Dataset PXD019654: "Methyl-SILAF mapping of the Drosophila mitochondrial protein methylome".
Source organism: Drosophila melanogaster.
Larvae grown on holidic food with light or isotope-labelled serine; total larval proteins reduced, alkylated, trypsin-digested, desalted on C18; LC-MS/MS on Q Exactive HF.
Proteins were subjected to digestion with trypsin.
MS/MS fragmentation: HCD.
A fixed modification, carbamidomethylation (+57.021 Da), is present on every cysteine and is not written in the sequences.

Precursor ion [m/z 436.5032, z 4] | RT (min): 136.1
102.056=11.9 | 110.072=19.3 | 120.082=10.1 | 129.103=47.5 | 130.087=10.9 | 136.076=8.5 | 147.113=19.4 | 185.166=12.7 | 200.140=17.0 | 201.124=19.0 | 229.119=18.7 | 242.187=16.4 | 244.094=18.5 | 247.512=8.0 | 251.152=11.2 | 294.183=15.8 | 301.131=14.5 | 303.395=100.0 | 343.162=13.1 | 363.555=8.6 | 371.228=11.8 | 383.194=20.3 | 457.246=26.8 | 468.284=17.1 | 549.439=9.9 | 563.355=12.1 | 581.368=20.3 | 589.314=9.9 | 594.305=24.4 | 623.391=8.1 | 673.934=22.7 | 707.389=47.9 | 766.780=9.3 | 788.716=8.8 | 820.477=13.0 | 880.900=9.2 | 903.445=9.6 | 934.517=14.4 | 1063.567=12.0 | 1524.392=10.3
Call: LKEPLVENILHYFK
Reliability: 99%
Next best: -
Modified residues: none
Monoisotopic mass: 1741.9767 Da
Precursor error: +4.0 ppm
From protein: NADH dehydrogenase [ubiquinone] 1 alpha subcomplex assembly factor 4 (NdufAF4, Q9VH39)
Position in protein: 156-169
Protein's organism: Drosophila melanogaster
Residues the ladder does not order: L1-K2
Peak assignments:
m/z 102.056: imm(E)
m/z 110.072: imm(H)
m/z 120.082: imm(F)
m/z 129.103: y(1)-H2O
m/z 130.087: y(1)-NH3
m/z 136.076: imm(Y)
m/z 147.113: y(1)
m/z 201.124: int VE-CO
m/z 229.119: int VE
m/z 242.187: b(2)
m/z 244.094: int EN
m/z 251.152: int LH
m/z 294.183: y(2)
m/z 301.131: int HY
m/z 343.162: int VEN
m/z 371.228: b(3)
m/z 457.246: y(3)
m/z 468.284: b(4)
m/z 563.355: b(5)-H2O
m/z 581.368: b(5)
m/z 594.305: y(4)
m/z 707.389: y(5)
m/z 820.477: y(6)
m/z 934.517: y(7)
m/z 1063.567: y(8)